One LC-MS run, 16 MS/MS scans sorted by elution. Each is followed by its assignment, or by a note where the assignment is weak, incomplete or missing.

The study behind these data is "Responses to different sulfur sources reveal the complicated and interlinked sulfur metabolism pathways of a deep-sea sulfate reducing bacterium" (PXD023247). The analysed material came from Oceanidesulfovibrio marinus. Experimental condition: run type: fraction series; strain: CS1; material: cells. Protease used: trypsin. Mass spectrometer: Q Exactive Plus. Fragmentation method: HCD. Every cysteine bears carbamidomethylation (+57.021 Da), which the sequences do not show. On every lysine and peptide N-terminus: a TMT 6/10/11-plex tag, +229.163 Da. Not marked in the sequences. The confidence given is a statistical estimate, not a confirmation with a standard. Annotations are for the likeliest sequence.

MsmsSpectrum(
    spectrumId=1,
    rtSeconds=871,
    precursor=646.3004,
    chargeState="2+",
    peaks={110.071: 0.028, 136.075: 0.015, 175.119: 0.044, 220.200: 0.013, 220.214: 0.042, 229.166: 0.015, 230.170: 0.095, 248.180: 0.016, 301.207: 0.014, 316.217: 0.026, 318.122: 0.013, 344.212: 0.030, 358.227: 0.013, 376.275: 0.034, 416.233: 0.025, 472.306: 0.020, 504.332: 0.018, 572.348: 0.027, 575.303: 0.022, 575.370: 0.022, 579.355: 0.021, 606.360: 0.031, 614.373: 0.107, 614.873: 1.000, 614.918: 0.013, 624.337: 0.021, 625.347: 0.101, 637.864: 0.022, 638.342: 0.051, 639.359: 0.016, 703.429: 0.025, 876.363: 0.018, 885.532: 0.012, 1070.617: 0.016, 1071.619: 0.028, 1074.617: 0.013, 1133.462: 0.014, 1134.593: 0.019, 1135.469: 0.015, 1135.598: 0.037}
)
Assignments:
230.17 tag ion
175.12 y1
416.23 b2
876.36 y7
136.08 Imm-Y
301.21 b1
318.12 y2-17
Sequences that fit:
1. ADAYGYSCR (confidence 40%)
2. anything else (confidence 60%)

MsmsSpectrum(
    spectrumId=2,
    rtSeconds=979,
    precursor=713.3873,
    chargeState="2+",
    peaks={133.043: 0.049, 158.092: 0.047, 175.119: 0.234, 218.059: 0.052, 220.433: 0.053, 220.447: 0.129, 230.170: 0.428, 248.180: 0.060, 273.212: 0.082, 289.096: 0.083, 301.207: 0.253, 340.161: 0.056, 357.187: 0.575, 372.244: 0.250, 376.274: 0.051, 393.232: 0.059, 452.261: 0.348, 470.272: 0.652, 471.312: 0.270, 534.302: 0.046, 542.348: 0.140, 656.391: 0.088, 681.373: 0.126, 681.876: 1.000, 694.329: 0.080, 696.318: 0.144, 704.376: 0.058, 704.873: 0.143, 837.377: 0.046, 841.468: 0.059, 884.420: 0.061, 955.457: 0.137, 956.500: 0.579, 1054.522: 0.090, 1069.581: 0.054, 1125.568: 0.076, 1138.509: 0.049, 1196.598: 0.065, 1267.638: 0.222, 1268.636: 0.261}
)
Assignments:
470.27 y4
956.50 b8
357.19 y3
230.17 tag ion
452.26 y4-18
471.31 b3
301.21 b1
372.24 b2
175.12 y1
704.87 precursor-17(2+)
542.35 b4
955.46 y9
1054.52 y10
656.39 b5
273.21 a1
1125.57 y11
884.42 y8
841.47 b7
704.38 precursor-18(2+)
340.16 y3-17
1069.58 b9
158.09 y1-17
Sequences that fit:
1. AAVANGQDIE[-18.0106]AR (confidence 90%)
Error: +1.8 ppm
Explained intensity: 65%
Backbone bonds with an ion: 9 of 11
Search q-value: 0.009
Source protein: Iron-containing alcohol dehydrogenase (DQK91_21595, A0A6P1Z9T4)
Residues: 233-244

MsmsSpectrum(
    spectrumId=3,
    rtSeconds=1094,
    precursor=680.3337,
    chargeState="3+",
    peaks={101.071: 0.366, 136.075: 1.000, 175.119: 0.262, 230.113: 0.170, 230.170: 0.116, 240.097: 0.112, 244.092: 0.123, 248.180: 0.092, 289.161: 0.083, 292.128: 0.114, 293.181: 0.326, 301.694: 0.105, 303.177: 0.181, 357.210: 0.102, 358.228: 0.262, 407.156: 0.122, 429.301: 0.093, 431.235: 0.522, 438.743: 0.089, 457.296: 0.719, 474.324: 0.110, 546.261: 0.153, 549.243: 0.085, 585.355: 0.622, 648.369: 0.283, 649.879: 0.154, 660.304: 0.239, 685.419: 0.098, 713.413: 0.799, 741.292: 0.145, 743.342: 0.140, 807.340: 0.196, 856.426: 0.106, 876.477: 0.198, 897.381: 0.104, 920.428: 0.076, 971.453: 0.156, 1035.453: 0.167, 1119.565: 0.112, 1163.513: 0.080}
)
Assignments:
136.08 Imm-Y
713.41 b5
457.30 b3
585.36 b4
431.24 y3
101.07 Imm-Q
175.12 y1
358.23 b2
660.30 y5
876.48 b6
807.34 y6
303.18 y2
1035.45 y8
971.45 y8-64
546.26 y4
743.34 y6-64
244.09 int. QD
407.16 int. YQD
230.17 tag ion
292.13 int. QY
1119.57 b8
856.43 y7-64
685.42 a5
429.30 a3
1163.51 y9
920.43 y7
Sequences that fit:
1. GAVQQYQDIM[+15.9949]NN[+0.9840]QQR (confidence 98%)
Error: +2.5 ppm
Explained intensity: 78%
Backbone bonds with an ion: 13 of 14
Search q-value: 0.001

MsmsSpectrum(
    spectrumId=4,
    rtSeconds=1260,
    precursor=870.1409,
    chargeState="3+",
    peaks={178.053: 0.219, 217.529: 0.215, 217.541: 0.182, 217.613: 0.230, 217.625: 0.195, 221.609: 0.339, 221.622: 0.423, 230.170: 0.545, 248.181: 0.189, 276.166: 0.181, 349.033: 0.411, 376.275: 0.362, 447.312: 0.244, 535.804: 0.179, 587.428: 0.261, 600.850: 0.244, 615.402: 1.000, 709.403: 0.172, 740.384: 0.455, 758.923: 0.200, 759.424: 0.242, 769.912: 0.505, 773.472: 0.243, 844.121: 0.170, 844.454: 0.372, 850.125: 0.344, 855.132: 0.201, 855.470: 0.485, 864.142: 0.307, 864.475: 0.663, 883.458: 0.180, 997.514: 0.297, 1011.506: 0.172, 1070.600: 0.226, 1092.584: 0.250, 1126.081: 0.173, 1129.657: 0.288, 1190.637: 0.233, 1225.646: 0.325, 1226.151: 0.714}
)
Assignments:
615.40 y4
864.48 precursor-17(3+)
230.17 tag ion
740.38 y13(2+)
376.28 y1
864.14 precursor-18(3+)
997.51 b16(2+)
1129.66 b7
587.43 b1
1092.58 y9
600.85 b8(2+)
447.31 y2
773.47 y6
759.42 b11(2+)+i
758.92 b11(2+)
1011.51 y19(2+)
Sequences that fit:
1. KAEAAAEASQTPEASAPAAK with a sodium ion in place of a proton (+21.982 Da) (unlocalised) (confidence 40%)
2. anything else (confidence 60%)

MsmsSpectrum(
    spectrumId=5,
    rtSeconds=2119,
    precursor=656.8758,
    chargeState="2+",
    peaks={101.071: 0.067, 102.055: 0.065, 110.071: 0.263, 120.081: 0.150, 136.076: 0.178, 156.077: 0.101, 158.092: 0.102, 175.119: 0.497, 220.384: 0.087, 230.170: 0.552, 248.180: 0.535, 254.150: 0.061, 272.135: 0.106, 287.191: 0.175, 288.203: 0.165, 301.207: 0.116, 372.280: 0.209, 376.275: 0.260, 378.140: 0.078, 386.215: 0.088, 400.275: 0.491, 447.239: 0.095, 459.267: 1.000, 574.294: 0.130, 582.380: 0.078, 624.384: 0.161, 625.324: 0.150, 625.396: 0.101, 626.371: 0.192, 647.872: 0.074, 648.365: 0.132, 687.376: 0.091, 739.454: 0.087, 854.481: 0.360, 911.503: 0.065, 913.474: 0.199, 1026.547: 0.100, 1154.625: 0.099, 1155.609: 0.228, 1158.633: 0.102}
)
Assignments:
459.27 y4
230.17 tag ion
175.12 y1
400.28 b2
854.48 b6
372.28 a2
913.47 y8
626.37 b4
287.19 b1
648.37 precursor-17(2+)
574.29 y5
272.14 y2-17
158.09 y1-17
687.38 y6
739.45 b5
647.87 precursor-18(2+)
911.50 b7
102.06 Imm-E
Sequences that fit:
1. GLPELDGLNR (confidence 99%)
Error: +1.6 ppm
Explained intensity: 58%
Backbone bonds with an ion: 7 of 9
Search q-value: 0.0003
Source protein: cytochrome-c3 hydrogenase (DQK91_07030, A0A6P1ZIM3)
Residues: 216-225

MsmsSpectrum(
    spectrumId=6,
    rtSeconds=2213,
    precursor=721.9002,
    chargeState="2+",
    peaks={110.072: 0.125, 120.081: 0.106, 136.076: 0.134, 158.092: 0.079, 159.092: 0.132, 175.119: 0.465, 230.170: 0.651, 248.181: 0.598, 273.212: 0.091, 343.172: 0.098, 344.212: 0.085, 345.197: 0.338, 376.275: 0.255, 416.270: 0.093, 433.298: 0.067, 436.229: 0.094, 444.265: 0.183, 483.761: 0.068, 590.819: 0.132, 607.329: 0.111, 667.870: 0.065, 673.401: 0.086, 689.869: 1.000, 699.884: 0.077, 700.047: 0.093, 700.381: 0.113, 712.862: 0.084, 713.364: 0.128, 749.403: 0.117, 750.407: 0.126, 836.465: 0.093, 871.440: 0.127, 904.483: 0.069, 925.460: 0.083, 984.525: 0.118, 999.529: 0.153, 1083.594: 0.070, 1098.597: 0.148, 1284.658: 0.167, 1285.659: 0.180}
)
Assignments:
230.17 tag ion
175.12 y1
345.20 b1
444.27 b2
999.53 y8
1098.60 y9
136.08 Imm-Y
871.44 b5
984.53 b6
607.33 b3
343.17 y3-17
416.27 a2
836.47 y7
673.40 y6
158.09 y1-17
1083.59 b7
Sequences that fit:
1. DVYYTLVNAR (confidence 99%)
Error: +6.3 ppm
Explained intensity: 42%
Backbone bonds with an ion: 8 of 9
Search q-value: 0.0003
Termini: one end was not made by the enzyme

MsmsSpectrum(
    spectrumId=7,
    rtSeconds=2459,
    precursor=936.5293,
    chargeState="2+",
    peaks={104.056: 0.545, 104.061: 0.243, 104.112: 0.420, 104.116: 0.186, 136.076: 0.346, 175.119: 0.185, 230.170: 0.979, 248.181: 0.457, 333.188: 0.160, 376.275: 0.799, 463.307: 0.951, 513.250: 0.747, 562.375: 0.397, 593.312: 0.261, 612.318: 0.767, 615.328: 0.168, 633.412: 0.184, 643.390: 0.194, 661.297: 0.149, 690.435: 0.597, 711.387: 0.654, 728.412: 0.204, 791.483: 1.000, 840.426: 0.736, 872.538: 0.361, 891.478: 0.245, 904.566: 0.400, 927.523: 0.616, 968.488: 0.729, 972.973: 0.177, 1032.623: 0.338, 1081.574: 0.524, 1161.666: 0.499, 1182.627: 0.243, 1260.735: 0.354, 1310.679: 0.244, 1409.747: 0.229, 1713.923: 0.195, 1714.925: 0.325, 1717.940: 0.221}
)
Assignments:
791.48 y6
230.17 tag ion
463.31 y2
376.28 y1
612.32 b4
513.25 b3
840.43 b6
968.49 b7
711.39 b5
927.52 precursor-18(2+)
690.44 y5
1081.57 b8
1161.67 y9
904.57 y7
562.38 y3
1260.74 y10
1032.62 y8
1310.68 b11
1182.63 b9
1409.75 b12
633.41 y4
Sequences that fit:
1. D[-18.0106]GEVVEQITGAVSK (confidence 55%)
2. DGE[-18.0106]VVEQITGAVSK (confidence 35%)
Same sequence; the site is what is uncertain.
Source protein: Thioredoxin (trxA, A0A6P1ZII2)
Residues: 81-94

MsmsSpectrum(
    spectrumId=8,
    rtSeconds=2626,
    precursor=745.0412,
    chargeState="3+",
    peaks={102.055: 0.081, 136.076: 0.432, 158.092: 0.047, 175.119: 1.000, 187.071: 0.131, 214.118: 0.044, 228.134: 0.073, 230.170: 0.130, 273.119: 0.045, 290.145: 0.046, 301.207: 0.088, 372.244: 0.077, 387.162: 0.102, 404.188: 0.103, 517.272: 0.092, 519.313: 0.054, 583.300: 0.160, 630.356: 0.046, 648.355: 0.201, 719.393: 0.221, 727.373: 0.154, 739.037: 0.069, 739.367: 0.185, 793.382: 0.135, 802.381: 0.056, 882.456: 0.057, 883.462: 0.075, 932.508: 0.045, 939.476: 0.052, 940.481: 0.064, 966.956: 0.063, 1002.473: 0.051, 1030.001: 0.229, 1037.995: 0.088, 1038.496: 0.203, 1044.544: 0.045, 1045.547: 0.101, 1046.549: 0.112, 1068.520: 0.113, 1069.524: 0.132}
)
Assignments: no ion series assigned
Sequences that fit: no peptide assigned

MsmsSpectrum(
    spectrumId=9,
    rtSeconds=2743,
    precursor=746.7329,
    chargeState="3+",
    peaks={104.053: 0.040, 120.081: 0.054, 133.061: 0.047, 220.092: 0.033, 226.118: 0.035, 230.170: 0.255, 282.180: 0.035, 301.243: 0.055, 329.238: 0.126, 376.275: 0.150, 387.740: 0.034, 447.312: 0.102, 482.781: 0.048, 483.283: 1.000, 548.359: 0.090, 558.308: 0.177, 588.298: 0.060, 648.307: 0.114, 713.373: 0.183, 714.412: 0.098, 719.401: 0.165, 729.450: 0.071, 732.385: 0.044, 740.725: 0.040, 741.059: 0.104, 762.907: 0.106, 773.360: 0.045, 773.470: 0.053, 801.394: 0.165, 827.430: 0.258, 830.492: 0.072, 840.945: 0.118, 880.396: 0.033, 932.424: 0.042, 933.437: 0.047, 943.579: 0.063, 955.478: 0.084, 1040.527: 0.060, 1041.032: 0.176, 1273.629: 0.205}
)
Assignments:
230.17 tag ion
558.31 b3
719.40 y11(2+)
801.39 b5
376.28 y1
329.24 b1
840.95 y13(2+)
741.06 precursor-17(3+)
447.31 y2
548.36 y3
955.48 y15(2+)
830.49 y6
943.58 y7
301.24 a1
773.47 y5
740.73 precursor-18(3+)
104.05 Imm-M
Sequences that fit:
1. VNDQDMILDIGPQTAK with a sodium ion in place of a proton (+21.982 Da) (unlocalised) (confidence 90%)
Source protein: Phosphoglycerate kinase (pgk, A0A6P1ZLI5)
Residues: 282-297

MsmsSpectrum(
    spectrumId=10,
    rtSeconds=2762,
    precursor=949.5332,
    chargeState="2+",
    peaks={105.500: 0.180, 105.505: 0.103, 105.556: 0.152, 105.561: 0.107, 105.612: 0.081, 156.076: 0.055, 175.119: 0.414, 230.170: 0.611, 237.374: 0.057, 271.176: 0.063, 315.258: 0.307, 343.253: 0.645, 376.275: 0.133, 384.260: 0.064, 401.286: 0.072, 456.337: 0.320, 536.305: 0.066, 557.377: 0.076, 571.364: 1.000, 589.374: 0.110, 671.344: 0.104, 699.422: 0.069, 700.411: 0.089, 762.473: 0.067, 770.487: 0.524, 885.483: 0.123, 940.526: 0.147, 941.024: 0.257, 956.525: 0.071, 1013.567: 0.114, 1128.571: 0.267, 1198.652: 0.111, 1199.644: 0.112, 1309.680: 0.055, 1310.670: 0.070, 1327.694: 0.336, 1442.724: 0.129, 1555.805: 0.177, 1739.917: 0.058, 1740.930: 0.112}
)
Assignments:
571.36 b3
343.25 b1
230.17 tag ion
770.49 y7
175.12 y1
1327.69 y13
456.34 b2
315.26 a1
1128.57 b9
941.02 precursor-17(2+)
1555.81 y15
940.53 precursor-18(2+)
1442.72 y14
885.48 b6
1013.57 y10
1199.64 y12
557.38 y5
401.29 y3
956.53 b7
1310.67 y13-17
699.42 b4
384.26 y3-17
271.18 y2-17
1309.68 y13-18
Sequences that fit:
1. ILDQGQ[+0.9840]AGDNVGVLLR (confidence 70%)
2. ILDQ[+0.9840]GQAGDNVGVLLR (confidence 25%)
Same sequence; the site is what is uncertain.

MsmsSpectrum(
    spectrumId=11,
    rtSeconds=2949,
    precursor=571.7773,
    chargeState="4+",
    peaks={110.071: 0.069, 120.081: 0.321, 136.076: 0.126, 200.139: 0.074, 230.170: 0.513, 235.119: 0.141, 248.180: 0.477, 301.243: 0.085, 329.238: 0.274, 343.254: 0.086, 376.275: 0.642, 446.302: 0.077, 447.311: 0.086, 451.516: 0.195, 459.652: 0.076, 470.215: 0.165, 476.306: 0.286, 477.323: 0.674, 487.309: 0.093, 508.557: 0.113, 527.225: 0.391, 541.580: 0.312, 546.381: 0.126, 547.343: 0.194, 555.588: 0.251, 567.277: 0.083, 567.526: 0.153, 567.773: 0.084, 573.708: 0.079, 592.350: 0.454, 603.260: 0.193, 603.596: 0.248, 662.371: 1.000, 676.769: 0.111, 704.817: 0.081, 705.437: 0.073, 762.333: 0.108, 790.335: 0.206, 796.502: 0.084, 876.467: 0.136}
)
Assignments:
662.37 b4
477.32 y2
376.28 y1
230.17 tag ion
592.35 y3
120.08 Imm-F
476.31 b2
329.24 b1
547.34 b3
567.53 precursor-17(4+)
876.47 b6
136.08 Imm-Y
762.33 y10(2+)
301.24 a1
567.77 precursor-17(4+)+i
567.28 precursor-18(4+)
704.82 y9(2+)
705.44 y4
Sequences that fit:
1. VFADVDCYDLNIDTK, carrying a calcium ion in place of two protons (+37.947 Da) at an undetermined site (confidence 90%)

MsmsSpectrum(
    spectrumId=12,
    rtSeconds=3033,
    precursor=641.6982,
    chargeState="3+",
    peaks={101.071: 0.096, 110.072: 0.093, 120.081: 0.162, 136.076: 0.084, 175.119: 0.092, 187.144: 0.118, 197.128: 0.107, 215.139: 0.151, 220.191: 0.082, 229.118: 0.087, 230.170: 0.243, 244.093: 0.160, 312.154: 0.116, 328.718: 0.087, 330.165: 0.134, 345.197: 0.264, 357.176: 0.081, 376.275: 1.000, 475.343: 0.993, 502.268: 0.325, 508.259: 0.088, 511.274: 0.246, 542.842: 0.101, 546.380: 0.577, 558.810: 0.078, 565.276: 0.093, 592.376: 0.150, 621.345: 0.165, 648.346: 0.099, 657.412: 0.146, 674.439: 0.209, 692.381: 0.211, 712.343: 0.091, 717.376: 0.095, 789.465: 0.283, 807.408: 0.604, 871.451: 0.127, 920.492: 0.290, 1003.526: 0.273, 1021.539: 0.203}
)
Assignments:
376.28 y1
475.34 y2
807.41 b5
546.38 y3
920.49 b6
789.47 y5
1003.53 b7-18
345.20 b1
230.17 tag ion
692.38 b4
674.44 y4
1021.54 b7
621.35 b3
244.09 int. DQ
215.14 int. LT
657.41 y4-17
330.17 int. DLT
187.14 int. LT-28
312.15 int. DLT-18
197.13 int. LT-18
101.07 Imm-Q
508.26 b2
229.12 int. DL
136.08 Imm-Y
357.18 int. LDQ
Sequences that fit:
1. N[+0.9840]YLADLTLDQAVK (confidence 99%)
Error: -2.0 ppm
Explained intensity: 78%
Backbone bonds with an ion: 12 of 12
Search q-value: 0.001
Source protein: Protein translocase subunit SecD (secD, A0A6P1ZJF9)
Residues: 148-160

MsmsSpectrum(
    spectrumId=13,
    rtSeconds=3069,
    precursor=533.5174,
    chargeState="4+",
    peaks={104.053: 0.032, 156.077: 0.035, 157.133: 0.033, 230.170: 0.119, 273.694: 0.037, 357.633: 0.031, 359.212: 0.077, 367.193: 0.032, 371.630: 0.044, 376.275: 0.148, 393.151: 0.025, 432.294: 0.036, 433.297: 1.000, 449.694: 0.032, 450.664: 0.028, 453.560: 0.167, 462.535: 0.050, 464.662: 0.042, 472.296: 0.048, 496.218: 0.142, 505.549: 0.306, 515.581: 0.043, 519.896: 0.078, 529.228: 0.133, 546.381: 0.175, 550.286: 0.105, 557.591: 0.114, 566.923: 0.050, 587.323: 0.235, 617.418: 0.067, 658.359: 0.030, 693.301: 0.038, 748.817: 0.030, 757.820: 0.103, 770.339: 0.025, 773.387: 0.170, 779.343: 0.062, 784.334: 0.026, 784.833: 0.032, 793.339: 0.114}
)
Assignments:
433.30 y2
587.32 b3
546.38 y3
773.39 b5
376.28 y1
230.17 tag ion
550.29 y8(2+)
359.21 b1
617.42 y4
472.30 b2
273.69 y3(2+)
104.05 Imm-M
658.36 b4
Sequences that fit:
1. EIDADMQPFAEALGK, carrying a calcium ion in place of two protons (+37.947 Da) at an undetermined site (confidence 90%)
Source protein: Uncharacterized protein (DQK91_02315, A0A6P1ZLU3)
Residues: 40-54

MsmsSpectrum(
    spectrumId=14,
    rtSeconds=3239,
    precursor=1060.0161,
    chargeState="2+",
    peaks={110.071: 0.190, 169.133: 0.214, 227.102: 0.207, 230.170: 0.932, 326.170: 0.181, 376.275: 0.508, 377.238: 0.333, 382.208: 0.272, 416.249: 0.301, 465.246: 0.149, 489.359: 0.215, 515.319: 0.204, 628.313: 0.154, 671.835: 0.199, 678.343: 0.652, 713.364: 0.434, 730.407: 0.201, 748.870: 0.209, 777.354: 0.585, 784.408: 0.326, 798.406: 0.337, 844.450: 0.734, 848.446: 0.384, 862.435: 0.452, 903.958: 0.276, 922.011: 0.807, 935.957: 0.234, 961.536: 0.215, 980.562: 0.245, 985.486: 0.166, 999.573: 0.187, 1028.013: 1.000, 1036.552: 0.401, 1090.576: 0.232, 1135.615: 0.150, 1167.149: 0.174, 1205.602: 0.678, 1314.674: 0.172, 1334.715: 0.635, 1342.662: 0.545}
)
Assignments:
1028.01 precursor-64(2+)
230.17 tag ion
1205.60 b8
678.34 b3
1342.66 b9
862.44 b13(2+)
713.36 y7-64
848.45 b5
798.41 b12(2+)
377.24 b1
382.21 int. PGVQ
935.96 b14(2+)
1090.58 b7
961.54 b6
748.87 b11(2+)
671.84 b9(2+)
110.07 Imm-H
1314.67 a9
985.49 b15(2+)
628.31 int. PGVQM[+15.9949]V
Sequences that fit:
1. FWDVALEDHPGVQM[+15.9949]VM (confidence 99%)
Error: +2.8 ppm
Explained intensity: 54%
Backbone bonds with an ion: 12 of 15
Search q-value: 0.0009
Source protein: sulfate adenylyltransferase (sat, A0A6P1ZKR7)
Residues: 144-159
Termini: one end was not made by the enzyme

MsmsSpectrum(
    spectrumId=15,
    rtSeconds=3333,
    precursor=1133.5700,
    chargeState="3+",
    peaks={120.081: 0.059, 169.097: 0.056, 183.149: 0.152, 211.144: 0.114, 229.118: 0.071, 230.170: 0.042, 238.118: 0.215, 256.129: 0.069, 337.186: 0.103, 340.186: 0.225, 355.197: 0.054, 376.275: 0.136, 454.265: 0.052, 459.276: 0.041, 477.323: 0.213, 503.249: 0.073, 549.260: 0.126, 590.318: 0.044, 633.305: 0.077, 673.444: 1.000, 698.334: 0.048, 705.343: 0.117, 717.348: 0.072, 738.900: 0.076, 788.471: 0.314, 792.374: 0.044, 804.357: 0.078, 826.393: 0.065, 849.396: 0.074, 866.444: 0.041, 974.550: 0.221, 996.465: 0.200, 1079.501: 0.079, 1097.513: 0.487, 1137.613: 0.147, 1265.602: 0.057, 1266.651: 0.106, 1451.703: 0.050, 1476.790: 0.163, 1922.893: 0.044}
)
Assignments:
673.44 y4
1097.51 b9
788.47 y5
340.19 int. PIE
974.55 y6
238.12 int. PAS-18
477.32 y2
996.47 b8
1476.79 y10
183.15 int. PI-28
1137.61 y7
376.28 y1
705.34 b5
211.14 int. PI
1266.65 y8
1079.50 b9-18
804.36 int. PIEYWD
738.90 y10(2+)
849.40 b7
503.25 int. PIEY
229.12 int. VE
256.13 int. PAS
120.08 Imm-F
1265.60 b11
169.10 int. PA
355.20 int. PASV
454.27 int. PASVV
1451.70 b13
590.32 b4
1922.89 b17
792.37 b6
230.17 tag ion
459.28 b3
Sequences that fit:
1. SAAMDSGFTPASVVEDQPIEYWDPVTK (confidence 99%)
Error: +2.6 ppm
Explained intensity: 90%
Backbone bonds with an ion: 17 of 26
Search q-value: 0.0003
Source protein: Penicillin-binding protein 1A (DQK91_03505, A0A6P1ZJ69)
Residues: 535-561
Termini: one end was not made by the enzyme

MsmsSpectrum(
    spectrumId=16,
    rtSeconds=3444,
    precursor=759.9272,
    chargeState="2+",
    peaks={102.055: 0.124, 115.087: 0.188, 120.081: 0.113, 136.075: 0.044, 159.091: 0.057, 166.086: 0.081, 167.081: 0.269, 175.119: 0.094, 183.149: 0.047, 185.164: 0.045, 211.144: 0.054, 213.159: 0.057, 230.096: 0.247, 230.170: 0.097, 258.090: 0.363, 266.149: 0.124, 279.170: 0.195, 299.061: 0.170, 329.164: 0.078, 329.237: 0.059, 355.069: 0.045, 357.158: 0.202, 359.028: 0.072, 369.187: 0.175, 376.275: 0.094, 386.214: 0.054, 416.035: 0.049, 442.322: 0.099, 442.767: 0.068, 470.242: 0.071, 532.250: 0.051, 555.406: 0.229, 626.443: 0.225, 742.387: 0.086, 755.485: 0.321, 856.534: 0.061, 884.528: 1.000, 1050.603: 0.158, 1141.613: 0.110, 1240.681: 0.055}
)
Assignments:
884.53 b6
258.09 int. PC
755.49 b5
230.10 int. PC-28
555.41 b3
626.44 b4
357.16 int. PCV
279.17 y2
102.06 Imm-E
120.08 Imm-F
1141.61 b8
442.32 b2
230.17 tag ion
166.09 y1
470.24 int. PCVL
856.53 a6
329.24 b1
213.16 int. VL
1240.68 b9
185.16 int. VL-28
Sequences that fit:
1. VLIAEEPCVLF (confidence 99%)
Error: +2.1 ppm
Explained intensity: 66%
Backbone bonds with an ion: 9 of 10
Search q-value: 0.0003
Source protein: Indolepyruvate oxidoreductase subunit IorA (iorA, A0ABX6NCR0)
Residues: 557-567
Termini: one end was not made by the enzyme